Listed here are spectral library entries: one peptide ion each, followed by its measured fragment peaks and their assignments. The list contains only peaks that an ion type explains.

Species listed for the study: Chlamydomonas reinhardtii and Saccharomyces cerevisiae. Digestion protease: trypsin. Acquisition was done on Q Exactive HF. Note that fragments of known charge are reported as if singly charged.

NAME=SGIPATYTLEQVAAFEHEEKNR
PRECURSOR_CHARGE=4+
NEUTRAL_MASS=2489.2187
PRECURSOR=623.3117
171.113: 38 int(GI)
175.119: 80 y1
187.144: 44 int(TL-CO)
191.120: 24 int(AF-CO)
200.140: 130 int(QV-CO)
215.140: 62 int(TL)
219.115: 29 int(AF)
228.134: 46 int(QV)
240.099: 49 int(EQ-H2O)
240.136: 26 b3-H2O
242.149: 34 int(VAA)
243.136: 26 int(LE)
252.135: 85 int(PAT-H2O)
258.111: 50 int(EQ)
258.147: 94 b3
270.145: 139 int(PAT)
289.161: 34 y2
348.155: 34 int(AFE)
417.258: 53 y3
433.212: 36 int(PATY)
534.257: 106 int(PATYT)
546.302: 92 y4
647.344: 82 int(PATYTL)
675.344: 120 y5
690.354: 29 b7
720.363: 29 y12-H2O 2+
729.370: 92 y12 2+
812.401: 376 y6
941.445: 217 y7
1024.500: 33 y17-NH3 2+
1033.003: 144 y17 2+
1068.516: 51 y18 2+
1088.515: 353 y8
1159.551: 376 y9
1230.588: 1000 y10
1329.654: 350 y11
1440.693: 229 y12-NH3
1568.749: 141 y13-H2O
1586.760: 263 y13
1699.840: 144 y14
1782.890: 24 y15-H2O
1800.888: 233 y15
1963.954: 161 y16
2118.049: 40 y18-H2O
$$$$
Chance of being right: 99%